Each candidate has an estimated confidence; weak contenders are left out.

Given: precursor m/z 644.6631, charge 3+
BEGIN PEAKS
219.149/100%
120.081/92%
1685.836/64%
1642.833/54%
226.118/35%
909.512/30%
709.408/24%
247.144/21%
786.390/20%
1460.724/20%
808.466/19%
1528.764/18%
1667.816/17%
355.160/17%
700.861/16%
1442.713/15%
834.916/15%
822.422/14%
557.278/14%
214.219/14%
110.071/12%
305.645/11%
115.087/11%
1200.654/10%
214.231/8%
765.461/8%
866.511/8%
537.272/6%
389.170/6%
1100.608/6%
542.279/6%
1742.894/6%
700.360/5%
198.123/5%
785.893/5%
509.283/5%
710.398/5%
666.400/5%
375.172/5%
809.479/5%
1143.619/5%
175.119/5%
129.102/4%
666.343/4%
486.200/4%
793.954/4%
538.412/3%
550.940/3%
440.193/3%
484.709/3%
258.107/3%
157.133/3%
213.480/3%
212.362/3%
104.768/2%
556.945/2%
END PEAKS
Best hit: FVPQEMGPHTVTVK[Carbamyl]YR (probable, 90%)
Modifications: carbamylation on K14
Monoisotopic mass: 1930.9724 Da
Bonds covered: 9 of 15
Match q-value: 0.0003
Source protein: Filamin-C (Flnc, Q8VHX6)
Position in protein: 2279-2294
Ions assigned: 110.071 [H immonium], 120.081 [F immonium], 175.119 [y1], 198.123 [int PQ-28], 219.149 [a2], 226.118 [int PQ], 247.144 [b2], 258.107 [int QE], 355.160 [int PQE], 486.200 [int PQEM], 509.283 [y3], 666.343 [y11^2], 785.893 [y13-18^2], 786.390 [y13-17^2], 808.466 [y6], 834.916 [y14-17^2], 909.512 [y7], 1143.619 [y9], 1200.654 [y10], 1442.713 [y12-18], 1460.724 [y12], 1667.816 [y14-18], 1685.836 [y14]

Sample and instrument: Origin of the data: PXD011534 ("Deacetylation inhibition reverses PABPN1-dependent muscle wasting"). Sample from Mus musculus. Peptides were generated by digestion with trypsin. Measured on Q Exactive.